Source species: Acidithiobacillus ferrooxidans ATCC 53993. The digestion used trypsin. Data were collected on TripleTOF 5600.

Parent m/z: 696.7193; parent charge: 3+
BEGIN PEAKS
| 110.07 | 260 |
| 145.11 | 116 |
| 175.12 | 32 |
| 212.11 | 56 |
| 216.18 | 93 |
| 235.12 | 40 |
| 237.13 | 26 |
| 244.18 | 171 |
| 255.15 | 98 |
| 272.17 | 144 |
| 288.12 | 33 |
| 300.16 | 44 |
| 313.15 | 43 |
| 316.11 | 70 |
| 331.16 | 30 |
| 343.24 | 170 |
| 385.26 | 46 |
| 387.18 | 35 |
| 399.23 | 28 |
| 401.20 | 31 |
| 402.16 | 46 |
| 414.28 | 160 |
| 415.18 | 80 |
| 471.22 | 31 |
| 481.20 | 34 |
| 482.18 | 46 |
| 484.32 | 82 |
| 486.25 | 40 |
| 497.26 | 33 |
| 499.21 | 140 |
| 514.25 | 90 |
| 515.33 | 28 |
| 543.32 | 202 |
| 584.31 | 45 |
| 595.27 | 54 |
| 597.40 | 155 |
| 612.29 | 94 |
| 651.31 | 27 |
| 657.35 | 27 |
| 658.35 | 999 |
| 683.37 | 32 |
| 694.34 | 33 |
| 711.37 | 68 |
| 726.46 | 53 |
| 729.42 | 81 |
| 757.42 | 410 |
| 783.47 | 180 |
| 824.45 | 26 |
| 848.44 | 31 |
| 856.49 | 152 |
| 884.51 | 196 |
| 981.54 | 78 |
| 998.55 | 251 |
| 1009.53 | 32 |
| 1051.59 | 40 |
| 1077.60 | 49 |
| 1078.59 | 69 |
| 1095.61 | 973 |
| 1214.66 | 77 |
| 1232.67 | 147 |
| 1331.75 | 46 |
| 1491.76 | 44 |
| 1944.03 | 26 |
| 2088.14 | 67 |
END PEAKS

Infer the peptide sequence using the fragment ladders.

For precursor m/z 696.7193 and charge 3+: neutral mass 2087.136 Da.

From the C-terminus, the y series, with water plus one proton (19.018) as its origin:
y1 175.12: +156.10 = R
y2 272.17: +97.05 = P
y3 385.26: +113.09 = L/I
y4 484.32: +99.06 = V
y5 597.40: +113.08 = L/I
y6 726.46: +129.06 = E
y7 783.47: +57.01 = G
y8 884.51: +101.04 = T
y9 998.55: +114.04 = N
y10 1095.61: +97.06 = P
y11 1232.67: +137.06 = H
y12 1331.75: +99.08 = V
Intact peptide (MH+) less the final y ion: 756.39 = an unassigned stretch

b ions read from the N-terminal end; the starting point is a proton (1.007):
b1 244.18: +243.17 = V with the terminal +144.10
b2 343.24: +99.06 = V
b3 414.28: +71.04 = A
b4 543.32: +129.04 = E
b5 658.35: +115.03 = D
b6 757.42: +99.07 = V
b7 856.49: +99.07 = V
b ion 1491.76: +635.27 = an unassigned stretch

Match: (itraq4)-VVAEDVVHPNTGEIVIPR, calculated mass 2087.150 Da. Caveat: nothing in these steps tells L from I.

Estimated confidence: confident, 99%
Annotated peaks: 658.35 (b5) | 1095.61 (y10) | 757.42 (b6) | 110.07 (H immonium) | 998.55 (y9) | 543.32 (b4) | 884.51 (y8) | 783.47 (y7) | 244.18 (b1) | 343.24 (b2) | 414.28 (b3) | 597.40 (y5) | 856.49 (b7) | 1232.67 (y11) | 272.17 (y2) | 499.21 (internal PNTGE) | 255.15 (y2-17) | 216.18 (a1) | 484.32 (y4) | 729.42 (a6) | 415.18 (internal VAED) | 981.54 (y9-17) | 1214.66 (y11-18) | 316.11 (internal AED) | 1078.59 (y10-17) | 2088.14 (prec) | 726.46 (y6) | 1077.60 (y10-18) | 385.26 (y3) | 1331.75 (y12) | 1491.76 (b13) | 313.15 (internal PNT) | 235.12 (internal HP) | 175.12 (y1) | 401.20 (internal TGEI) | 515.33 (a4) | 237.13 (internal VH)